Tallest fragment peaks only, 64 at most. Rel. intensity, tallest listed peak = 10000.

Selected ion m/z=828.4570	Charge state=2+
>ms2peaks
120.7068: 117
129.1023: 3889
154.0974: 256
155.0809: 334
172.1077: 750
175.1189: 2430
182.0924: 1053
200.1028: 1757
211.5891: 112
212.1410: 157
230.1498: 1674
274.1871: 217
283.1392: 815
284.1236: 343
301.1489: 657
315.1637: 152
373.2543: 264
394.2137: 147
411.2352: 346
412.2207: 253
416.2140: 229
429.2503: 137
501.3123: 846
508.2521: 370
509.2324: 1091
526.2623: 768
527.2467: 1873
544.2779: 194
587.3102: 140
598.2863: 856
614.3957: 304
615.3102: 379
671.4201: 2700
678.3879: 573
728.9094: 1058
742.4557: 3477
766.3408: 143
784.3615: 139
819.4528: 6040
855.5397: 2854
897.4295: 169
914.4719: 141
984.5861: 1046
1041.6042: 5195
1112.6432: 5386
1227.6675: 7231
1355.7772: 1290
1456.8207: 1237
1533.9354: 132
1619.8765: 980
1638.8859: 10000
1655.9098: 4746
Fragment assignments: y1 = 175.1189, y2 = 274.1871, y3 = 373.2543, y4 = 501.3123, y5 = 614.3957, y6 = 671.4201, y7 = 742.4557, y8 = 855.5397, y9 = 984.5861, y10 = 1041.6042, y11 = 1112.6432, y12 = 1227.6675, y13 = 1355.7772, y13++ = 678.3879, y14 = 1456.8207, y14++ = 728.9094, b2 = 200.1028, b3 = 301.1489, b4 = 429.2503, b5 = 544.2779, b6 = 615.3102, b2-H2O = 182.0924, b3-H2O = 283.1392, b3-NH3 = 284.1236, b4-H2O = 411.2352, b4-NH3 = 412.2207, b5-H2O = 526.2623, b5-NH3 = 527.2467, b6-NH3 = 598.2863, b9-NH3 = 897.4295, a2 = 172.1077, a6 = 587.3102, p-H2O++ = 819.4528, p = 1655.9098, internal TK-H2O = 212.1410, internal TK = 230.1498, internal KDA = 315.1637, internal ATKD = 416.2140
Suggested sequence: QATKDAGEIAGLQVVR
Posterior probability: 99%
Molecular formula: C70H122N22O24; Calculated mass: 1654.9002 Da; Mass error: -0.5 ppm; Matched intensity: 77%; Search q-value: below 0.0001; From protein: Chaperone protein DnaK (dnaK, A0A060HMF2); Location: 132-147; Organism: Nitrososphaera viennensis; Neutral mass: 1654.899 Da; Residues the ladder does not order: Q1-A2

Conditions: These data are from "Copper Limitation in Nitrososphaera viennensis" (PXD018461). This one is from Nitrososphaera viennensis EN76. Sample conditions: strain: EN76; material: cells; treatment: copper limitation (TETA chelator); time: 13 days; extract: TRIzol protein extract. Peptides were produced with trypsin as the protease. Instrument | Q Exactive Plus. Charge deconvolution was applied to those fragments whose charge was readable.